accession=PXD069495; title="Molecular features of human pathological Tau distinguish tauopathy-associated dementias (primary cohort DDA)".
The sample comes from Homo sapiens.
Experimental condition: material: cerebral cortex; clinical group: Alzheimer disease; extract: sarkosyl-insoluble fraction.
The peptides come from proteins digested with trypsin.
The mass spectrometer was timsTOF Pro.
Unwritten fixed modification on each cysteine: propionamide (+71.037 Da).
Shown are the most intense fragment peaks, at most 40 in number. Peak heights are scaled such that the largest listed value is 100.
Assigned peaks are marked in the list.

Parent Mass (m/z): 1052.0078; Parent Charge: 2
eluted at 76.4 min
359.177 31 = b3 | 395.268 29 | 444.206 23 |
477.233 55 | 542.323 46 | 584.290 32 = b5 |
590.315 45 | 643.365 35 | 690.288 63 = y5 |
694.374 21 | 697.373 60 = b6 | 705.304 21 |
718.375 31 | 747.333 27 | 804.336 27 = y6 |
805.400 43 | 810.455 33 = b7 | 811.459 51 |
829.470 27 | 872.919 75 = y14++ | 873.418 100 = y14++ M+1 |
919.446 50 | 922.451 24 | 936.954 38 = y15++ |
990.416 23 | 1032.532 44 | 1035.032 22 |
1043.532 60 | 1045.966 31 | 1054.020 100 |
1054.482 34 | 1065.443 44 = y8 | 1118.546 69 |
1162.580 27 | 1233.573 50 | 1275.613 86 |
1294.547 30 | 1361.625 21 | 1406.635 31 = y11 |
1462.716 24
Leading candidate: VMQPQILEVNFNPDCER (99%)
Calculated mass: 2101.9925 Da | Precursor mass error: +4.1 ppm | Intensity explained: 32% | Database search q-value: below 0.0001 | Protein: Tubulin--tyrosine ligase-like protein 12 (TTLL12, Q14166) | Position in protein: 598-614 | Observed mass: 2102.001 Da
Likely interfering peptide: VLSLETSVNELNSQLNESK/2 at m/z 1052.54, with y4 477.233, b5 542.323, y5 590.315, b6 643.365, y6 718.375, b8 829.470, y8 919.446, y9 1032.532, y11 1275.613